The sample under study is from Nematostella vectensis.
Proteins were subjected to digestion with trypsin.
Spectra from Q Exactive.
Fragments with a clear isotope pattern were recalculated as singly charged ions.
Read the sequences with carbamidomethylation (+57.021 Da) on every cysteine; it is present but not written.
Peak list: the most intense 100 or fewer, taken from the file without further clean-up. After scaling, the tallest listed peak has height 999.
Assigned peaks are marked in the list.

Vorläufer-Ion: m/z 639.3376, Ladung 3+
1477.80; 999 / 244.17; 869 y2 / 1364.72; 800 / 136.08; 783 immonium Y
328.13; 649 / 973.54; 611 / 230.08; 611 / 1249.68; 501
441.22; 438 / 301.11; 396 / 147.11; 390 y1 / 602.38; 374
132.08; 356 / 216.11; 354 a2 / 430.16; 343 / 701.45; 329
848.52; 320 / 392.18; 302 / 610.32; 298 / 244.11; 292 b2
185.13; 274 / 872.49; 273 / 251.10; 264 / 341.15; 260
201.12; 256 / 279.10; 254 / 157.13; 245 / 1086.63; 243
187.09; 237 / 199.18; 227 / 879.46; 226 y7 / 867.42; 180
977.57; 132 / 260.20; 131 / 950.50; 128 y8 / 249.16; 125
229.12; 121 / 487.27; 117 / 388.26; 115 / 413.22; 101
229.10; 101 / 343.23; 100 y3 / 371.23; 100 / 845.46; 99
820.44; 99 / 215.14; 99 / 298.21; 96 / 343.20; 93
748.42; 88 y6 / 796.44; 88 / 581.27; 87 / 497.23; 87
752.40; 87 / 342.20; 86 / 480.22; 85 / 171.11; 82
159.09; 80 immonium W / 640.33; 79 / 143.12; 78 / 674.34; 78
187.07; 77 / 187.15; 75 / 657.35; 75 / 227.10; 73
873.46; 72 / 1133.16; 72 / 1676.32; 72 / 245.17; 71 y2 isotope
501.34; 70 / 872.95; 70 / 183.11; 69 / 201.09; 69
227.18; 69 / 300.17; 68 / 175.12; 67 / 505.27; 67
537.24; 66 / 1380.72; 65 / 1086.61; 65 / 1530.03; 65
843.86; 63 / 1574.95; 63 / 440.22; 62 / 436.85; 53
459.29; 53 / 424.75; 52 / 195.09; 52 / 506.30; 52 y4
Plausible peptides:
* GWPENVGILAMELYVPK [99%]
Chemical formula: C90H138N20O24S; Precursor error: -0.2 ppm; Explained intensity: 20%; Backbone bonds with an ion: 8 of 16; Stretches of unproven order: G1-W2, P3-L9, E12-L13